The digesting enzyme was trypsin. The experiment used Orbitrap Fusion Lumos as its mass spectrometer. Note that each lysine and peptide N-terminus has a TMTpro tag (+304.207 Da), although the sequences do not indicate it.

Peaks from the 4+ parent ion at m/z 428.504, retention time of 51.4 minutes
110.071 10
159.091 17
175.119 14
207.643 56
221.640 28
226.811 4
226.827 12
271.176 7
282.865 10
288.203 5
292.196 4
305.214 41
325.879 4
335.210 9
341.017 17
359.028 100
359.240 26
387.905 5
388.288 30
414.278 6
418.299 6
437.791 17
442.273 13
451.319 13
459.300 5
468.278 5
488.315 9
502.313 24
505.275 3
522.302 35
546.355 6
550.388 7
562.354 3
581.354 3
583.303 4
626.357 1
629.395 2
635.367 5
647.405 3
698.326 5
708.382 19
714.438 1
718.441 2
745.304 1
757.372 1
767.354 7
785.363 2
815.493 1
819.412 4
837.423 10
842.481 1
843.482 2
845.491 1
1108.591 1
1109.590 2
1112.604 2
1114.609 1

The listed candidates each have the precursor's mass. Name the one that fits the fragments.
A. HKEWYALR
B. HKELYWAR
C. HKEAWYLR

HKEWYALR, option A. Series b and y, matched ions: 13 for A, 10 for B and 11 for C.

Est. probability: 99%
Explained peaks: 110.071 (H immonium); 159.091 (W immonium); 175.119 (y1); 221.640 (b1^2); 271.176 (y2-NH3); 288.203 (y2); 292.196 (b2^3); 305.214 (whole tag); 335.210 (b3^3); 359.240 (y3); 414.278 (a1); 437.791 (b2^2); 442.273 (b1); 502.313 (b3^2); 505.275 (y4-NH3); 522.302 (y4); 562.354 (int(KE)); 626.357 (y7-H2O^2); 635.367 (y7^2); 708.382 (y5); 819.412 (y6-H2O); 837.423 (y6)